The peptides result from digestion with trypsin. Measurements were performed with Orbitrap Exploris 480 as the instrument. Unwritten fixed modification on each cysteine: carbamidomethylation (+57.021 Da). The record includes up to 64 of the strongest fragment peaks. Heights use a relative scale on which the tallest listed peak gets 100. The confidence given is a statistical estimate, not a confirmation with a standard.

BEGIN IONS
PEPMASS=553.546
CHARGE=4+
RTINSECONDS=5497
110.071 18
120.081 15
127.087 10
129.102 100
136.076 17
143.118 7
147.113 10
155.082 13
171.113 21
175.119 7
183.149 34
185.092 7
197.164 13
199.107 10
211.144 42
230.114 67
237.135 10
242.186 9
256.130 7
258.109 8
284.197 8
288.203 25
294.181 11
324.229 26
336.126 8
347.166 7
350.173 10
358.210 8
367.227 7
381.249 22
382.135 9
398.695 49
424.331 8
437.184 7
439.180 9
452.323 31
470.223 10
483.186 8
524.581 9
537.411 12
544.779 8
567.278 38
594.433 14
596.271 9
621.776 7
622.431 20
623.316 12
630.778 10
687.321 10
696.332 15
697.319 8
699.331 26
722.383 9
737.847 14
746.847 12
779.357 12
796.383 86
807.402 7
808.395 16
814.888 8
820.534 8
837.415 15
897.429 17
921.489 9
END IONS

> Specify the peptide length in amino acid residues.
Residue count: 20.

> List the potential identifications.
* KIPLLGPTLEDHTPPEDKPN (prob. 99%)

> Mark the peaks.
* 110.071 = immonium H
* 230.114 = y2
* 242.186 = b2
* 256.130 = internal-GPT
* 284.197 = internal-LLG
* 324.229 = internal-IPL
* 350.173 = y6(2+)
* 358.210 = y3
* 381.249 = internal-PLLG
* 382.135 = internal-EDH
* 398.695 = y7(2+)
* 424.331 = a4
* 439.180 = internal-PPED
* 452.323 = b4
* 470.223 = internal-PEDK
* 483.186 = internal-EDHT
* 567.278 = internal-PPEDK
* 594.433 = a6
* 622.431 = b6
* 630.778 = y11-H2O(2+)
* 687.321 = y12-H2O(2+)
* 696.332 = y12(2+)
* 699.331 = y6
* 737.847 = y13-H2O(2+)
* 746.847 = y13(2+)
* 779.357 = y7-NH3
* 796.383 = y7
* 814.888 = y15-H2O(2+)
* 820.534 = b8
* 897.429 = y8

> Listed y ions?
y2, y3, y6, y7, y8, y12 and y13.

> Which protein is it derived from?
Cytochrome b-c1 complex subunit 10, mitochondrial (QCR10, P37299), residues 58 to 77.